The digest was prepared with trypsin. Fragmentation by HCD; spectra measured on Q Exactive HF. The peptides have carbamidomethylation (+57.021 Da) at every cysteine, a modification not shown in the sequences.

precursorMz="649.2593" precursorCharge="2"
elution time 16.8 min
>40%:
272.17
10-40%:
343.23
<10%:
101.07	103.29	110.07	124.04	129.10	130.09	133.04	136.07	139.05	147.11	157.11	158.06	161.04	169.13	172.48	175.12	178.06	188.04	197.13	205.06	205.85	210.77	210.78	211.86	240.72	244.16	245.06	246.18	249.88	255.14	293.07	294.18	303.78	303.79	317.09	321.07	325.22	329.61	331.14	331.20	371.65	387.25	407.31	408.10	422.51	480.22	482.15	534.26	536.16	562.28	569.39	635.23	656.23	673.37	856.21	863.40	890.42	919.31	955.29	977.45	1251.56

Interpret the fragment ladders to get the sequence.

Neutral mass 1296.504 Da (precursor m/z 649.2593, 2+).

Reading from the C-terminal end, the y series starts at water plus a proton (19.018):
y1 147.11: +128.09 = K
y2 246.18: +99.07 = V
y3 343.23: +97.05 = P
y ion 673.37: +330.14 = a gap that this step does not resolve
y ion 890.42: +217.05 = a gap that may be C(+57.02) + G (this step gives no order)
y ion 977.45: +87.03 = S
Whole peptide (MH+) minus the last y ion: 320.06 = a gap consistent with C(+57.02) + C(+57.02)

Take a proton (1.007) as the start and read the b series from the N-terminus:
b2 321.07: +320.06 = a gap consistent with C(+57.02) + C(+57.02)
b3 408.10: +87.03 = S
b ion 856.21: +448.11 = a gap that this step does not resolve
b ion 955.29: +99.08 = V
The whole peptide (MH+ - H2O) lies 324.21 above the last b ion, matching a gap that this step does not resolve

Between the cleavages of b 856.21 and y 673.37, by the precursor mass: 231.06 = a gap that may be A + C(+57.02) (this step gives no order)

From these steps alone: (320.06 Da)S(217.05 Da)(231.06 Da)VPVK.

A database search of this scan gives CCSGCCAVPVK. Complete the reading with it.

320.06: C[+57.0215]C[+57.0215], 320.061 by calculation
217.05: GC[+57.0215], 217.052 by calculation
231.06: C[+57.0215]A, 231.068 by calculation
Total: 1296.508 Da calculated, 1296.504 Da from the precursor.

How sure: 0.99
Peaks accounted for: 147.11 is y1, 246.18 is y2, 343.23 is y3, 673.37 is y6, 890.42 is y8, 977.45 is y9, 321.07 is b2, 408.10 is b3, 856.21 is b7, 955.29 is b8, 129.10 is y1-H2O, 130.09 is y1-NH3, 325.22 is y3-H2O, 480.22 is y9-H2O++, 133.04 is a1, 293.07 is a2, 331.14 is internal CAV